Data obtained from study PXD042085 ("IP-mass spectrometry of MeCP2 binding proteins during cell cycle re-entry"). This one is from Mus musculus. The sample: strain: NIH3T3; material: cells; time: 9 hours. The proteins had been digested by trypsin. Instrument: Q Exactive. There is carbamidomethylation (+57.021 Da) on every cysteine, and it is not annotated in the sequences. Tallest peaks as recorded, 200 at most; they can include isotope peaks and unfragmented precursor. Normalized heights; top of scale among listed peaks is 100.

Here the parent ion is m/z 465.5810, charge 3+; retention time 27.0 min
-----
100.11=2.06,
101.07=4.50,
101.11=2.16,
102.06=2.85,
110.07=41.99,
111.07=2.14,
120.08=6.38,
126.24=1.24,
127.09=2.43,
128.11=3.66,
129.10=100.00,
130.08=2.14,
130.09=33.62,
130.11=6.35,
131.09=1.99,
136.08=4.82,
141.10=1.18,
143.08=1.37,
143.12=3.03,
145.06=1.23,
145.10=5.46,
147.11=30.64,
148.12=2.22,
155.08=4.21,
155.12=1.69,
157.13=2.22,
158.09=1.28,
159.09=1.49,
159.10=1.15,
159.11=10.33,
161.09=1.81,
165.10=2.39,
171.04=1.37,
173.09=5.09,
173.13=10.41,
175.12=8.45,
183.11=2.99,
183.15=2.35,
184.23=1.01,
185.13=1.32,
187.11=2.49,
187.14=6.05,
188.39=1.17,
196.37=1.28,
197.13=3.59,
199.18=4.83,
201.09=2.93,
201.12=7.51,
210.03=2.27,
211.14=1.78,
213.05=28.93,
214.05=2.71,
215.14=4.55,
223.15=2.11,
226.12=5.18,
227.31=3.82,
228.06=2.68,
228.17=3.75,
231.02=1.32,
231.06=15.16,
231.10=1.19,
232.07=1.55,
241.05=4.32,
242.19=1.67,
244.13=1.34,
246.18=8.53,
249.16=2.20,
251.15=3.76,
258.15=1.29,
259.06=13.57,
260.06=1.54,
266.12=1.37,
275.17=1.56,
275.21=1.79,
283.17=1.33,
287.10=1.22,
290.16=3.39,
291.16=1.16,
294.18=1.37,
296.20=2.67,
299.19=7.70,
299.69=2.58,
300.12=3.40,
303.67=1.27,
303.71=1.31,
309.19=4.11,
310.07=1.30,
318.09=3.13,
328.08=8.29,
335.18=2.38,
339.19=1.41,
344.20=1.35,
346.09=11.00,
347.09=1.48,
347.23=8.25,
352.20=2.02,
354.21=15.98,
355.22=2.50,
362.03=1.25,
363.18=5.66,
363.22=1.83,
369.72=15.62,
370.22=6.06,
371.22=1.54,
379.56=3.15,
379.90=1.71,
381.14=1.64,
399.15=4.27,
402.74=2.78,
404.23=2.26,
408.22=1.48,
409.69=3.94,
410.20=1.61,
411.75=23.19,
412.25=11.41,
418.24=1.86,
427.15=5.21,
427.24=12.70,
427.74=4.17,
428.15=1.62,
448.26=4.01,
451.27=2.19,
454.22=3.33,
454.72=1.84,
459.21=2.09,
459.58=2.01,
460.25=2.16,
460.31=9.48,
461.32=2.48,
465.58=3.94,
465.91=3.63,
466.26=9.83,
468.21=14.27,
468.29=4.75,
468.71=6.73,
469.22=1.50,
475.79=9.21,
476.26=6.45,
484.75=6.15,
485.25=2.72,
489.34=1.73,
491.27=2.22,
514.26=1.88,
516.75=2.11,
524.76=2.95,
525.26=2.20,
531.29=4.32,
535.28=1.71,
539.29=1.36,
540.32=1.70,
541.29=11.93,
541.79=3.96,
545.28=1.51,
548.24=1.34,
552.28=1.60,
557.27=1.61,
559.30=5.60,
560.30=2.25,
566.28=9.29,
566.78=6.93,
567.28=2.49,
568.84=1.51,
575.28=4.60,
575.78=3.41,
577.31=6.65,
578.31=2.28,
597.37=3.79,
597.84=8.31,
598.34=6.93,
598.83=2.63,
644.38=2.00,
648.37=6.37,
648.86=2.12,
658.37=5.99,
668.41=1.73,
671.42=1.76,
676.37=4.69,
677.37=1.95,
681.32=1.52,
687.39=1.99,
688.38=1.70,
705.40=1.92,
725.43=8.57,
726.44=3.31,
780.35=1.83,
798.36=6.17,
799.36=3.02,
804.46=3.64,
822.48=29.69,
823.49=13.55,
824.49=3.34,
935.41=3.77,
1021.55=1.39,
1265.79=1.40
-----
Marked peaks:
147.11	y1
246.18	y2
347.23	y3
460.31	y4
597.37	y5
299.19	y5^2+
668.41	y6
725.43	y7
363.22	y7^2+
822.48	y8
411.75	y8^2+
798.36	b8
468.21	b9^2+
524.76	b10^2+
575.28	b11^2+
129.10	y1-H2O
130.09	y1-NH3
228.17	y2-H2O
354.21	y7-H2O^2+
804.46	y8-H2O
402.74	y8-H2O^2+
780.35	b8-H2O
459.21	b9-H2O^2+
566.28	b11-H2O^2+
102.06	a1
459.58	precursor-H2O^3+
465.58	precursor^3+
226.12	int(PGA)
266.12	int(GAH)
352.20	int(HLT)
363.18	int(PGAH)
451.27	int(HLTV)
577.31	int(PGAHLT)
101.07	Imm-Q
101.11	Imm-K
110.07	Imm-H
111.07	Imm-H isotope
130.11	y1-H2O isotope
131.09	y1-NH3 isotope
148.12	y1 isotope
299.69	y5^2+ isotope
412.25	y8^2+ isotope
461.32	y4 isotope
465.91	precursor^3+ isotope
468.71	b9^2+ isotope
469.22	b9^2+ 2nd isotope
525.26	b10^2+ isotope
566.78	b11-H2O^2+ isotope
575.78	b11^2+ isotope
578.31	int(PGAHLT) isotope
726.44	y7 isotope
799.36	b8 isotope
823.49	y8 isotope
824.49	y8 2nd isotope
Likeliest peptide: EDSQIPGAHLTVK
Assignment confidence: confident, 99%
Other contenders: -
Monoisotopic mass: 1393.7201 Da; Precursor error: +0.7 ppm; Intensity explained: 49%; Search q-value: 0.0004; From protein: Hnrnpa1l2 protein (Hnrnpa1l2, B7ZWG9); Residues: 48-60